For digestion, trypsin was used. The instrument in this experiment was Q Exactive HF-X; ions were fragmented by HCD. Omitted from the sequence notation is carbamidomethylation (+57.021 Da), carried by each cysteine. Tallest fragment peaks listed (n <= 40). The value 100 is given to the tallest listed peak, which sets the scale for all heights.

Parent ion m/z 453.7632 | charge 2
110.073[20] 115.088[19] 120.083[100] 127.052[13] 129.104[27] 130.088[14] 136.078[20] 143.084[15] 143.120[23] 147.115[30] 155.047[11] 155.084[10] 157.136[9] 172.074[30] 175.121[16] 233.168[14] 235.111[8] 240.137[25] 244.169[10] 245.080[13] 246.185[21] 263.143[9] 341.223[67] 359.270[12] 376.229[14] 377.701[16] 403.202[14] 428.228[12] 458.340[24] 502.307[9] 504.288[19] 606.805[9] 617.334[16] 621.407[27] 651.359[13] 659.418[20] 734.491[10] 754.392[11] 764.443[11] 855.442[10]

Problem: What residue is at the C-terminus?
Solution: Lysine (K)

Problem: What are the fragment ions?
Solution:
y1 +K 147.115
y2 +P 244.169
y3 +P 341.223
y4 +Y 504.288
y5 +F 651.359
y6 +L 764.443
b2 +AA 143.084
y1-H2O 129.104
y1-NH3 130.088
a2 115.088
imm F 120.083
imm Y 136.078

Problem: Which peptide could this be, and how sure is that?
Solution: AALFYPPK (99%)
Likely also present: GNIYVIVK, charge 2, m/z 453.28; its peaks: b2 172.074, y2 246.185, y3 359.270, y4 458.340, y5 621.407, y6 734.491